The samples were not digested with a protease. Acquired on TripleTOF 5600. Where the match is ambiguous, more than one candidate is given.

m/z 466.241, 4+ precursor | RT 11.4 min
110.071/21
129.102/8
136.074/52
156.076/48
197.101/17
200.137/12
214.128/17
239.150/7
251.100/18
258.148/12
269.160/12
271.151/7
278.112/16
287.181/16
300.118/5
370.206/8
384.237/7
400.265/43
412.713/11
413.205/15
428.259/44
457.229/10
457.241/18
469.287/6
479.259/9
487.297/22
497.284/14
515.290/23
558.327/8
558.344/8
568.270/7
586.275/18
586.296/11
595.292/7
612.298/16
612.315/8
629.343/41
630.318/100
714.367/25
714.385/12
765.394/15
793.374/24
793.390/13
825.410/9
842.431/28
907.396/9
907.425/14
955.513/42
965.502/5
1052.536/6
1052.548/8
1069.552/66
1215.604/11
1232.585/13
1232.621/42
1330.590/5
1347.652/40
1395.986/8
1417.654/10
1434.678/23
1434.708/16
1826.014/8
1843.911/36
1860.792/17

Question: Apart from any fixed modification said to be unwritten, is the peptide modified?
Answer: No.

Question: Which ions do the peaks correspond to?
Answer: y1 156.076, y2 269.160, y3 370.206, y4 457.241, y5 586.275, y6 714.385, y7 842.431, y8 955.513, y9 1069.552, y10 1232.621, y11 1347.652, y12 1434.678, b2 214.128, b4 428.259, b5 515.290, b5^2 258.148, b6 630.318, b7 793.390, b8 907.425, y5-H2O 568.270, y7-NH3 825.410, y7-H2O^2 412.713, y7-NH3^2 413.205, y9-NH3 1052.536, y10-NH3 1215.604, y12-NH3 1417.654, b2-NH3 197.101, b5-H2O 497.284, b6-H2O 612.315, a3 287.181, a4 400.265, a5 487.297, internal YN 278.112, imm. H 110.071, imm. Y 136.074

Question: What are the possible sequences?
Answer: GRTLSDYNIQKESTLH (99%)

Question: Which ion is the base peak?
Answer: m/z 630.318 = b6; the first 6 residues (GRTLSD), charge 1+.